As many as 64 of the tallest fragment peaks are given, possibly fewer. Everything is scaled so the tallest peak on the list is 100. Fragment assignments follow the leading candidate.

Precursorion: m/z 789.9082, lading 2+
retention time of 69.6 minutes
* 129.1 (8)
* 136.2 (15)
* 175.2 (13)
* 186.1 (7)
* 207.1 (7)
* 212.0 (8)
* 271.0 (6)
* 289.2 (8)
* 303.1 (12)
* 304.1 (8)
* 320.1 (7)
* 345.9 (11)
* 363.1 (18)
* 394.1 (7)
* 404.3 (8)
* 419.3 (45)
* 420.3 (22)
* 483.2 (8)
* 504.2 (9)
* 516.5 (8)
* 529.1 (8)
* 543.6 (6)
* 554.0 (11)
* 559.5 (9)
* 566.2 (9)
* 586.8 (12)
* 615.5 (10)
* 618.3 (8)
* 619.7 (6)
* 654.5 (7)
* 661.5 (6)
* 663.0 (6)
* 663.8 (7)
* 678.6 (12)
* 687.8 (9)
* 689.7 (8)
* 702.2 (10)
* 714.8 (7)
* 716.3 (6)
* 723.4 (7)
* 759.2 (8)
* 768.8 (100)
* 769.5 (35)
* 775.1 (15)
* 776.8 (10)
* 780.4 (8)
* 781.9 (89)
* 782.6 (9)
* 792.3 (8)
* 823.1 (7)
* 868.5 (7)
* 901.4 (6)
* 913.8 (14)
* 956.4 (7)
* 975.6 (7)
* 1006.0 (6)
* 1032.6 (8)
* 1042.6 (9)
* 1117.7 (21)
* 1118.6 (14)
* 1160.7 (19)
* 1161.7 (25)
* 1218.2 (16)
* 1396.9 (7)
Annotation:
* 781.9 = parent-NH3 2+
* 419.3 = y3
* 1117.7 = y10
* 1160.7 = b10
* 363.1 = b2
* 136.2 = immonium Y
* 1118.6 = y10 isotope
* 175.2 = y1
* 559.5 = y10 2+ or b4
* 516.5 = y4-H2O
* 207.1 = b1
Interpretation: [Carbamyl]-YRVPQLSTGDMLR, 80%
Precursor neutral mass: 1577.802 Da

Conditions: Species: Methylorubrum extorquens PA1. Sample details: strain: PA1; material: bacterial cells. enzyme=trypsin. The instrument was Orbitrap Fusion, and the fragmentation method was HCD. Fragments were measured at unit resolution, so match them within 0.5 m/z.